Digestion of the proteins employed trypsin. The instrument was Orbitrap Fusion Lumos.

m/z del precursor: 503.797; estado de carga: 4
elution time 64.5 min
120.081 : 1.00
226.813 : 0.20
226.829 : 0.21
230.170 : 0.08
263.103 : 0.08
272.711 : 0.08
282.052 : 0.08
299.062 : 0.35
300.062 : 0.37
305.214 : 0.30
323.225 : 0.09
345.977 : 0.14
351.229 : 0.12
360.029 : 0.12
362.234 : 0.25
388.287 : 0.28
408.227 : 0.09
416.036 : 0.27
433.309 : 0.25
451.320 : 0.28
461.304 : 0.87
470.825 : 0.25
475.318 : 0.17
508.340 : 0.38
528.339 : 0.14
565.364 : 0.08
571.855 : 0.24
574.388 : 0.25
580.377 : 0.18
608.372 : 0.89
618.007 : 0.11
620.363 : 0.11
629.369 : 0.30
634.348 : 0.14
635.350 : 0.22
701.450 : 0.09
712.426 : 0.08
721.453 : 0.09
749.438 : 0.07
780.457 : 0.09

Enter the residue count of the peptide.
Peptide length = 10 residues.

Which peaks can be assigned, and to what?
120.081: imm. F | 263.103: FD internal | 305.214: tag ion | 362.234: b1 | 433.309: a2 | 451.320: y1 | 461.304: b2 | 470.825: y3 2+ | 508.340: y2 | 528.339: y4 2+ | 571.855: y5 2+ | 580.377: a3 | 608.372: b3 | 620.363: y6-H2O 2+ | 629.369: y6 2+

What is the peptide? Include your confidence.
(+304.21)-GVFFDSDK(+304.21)GK(+304.21)
ID confidence: almost certain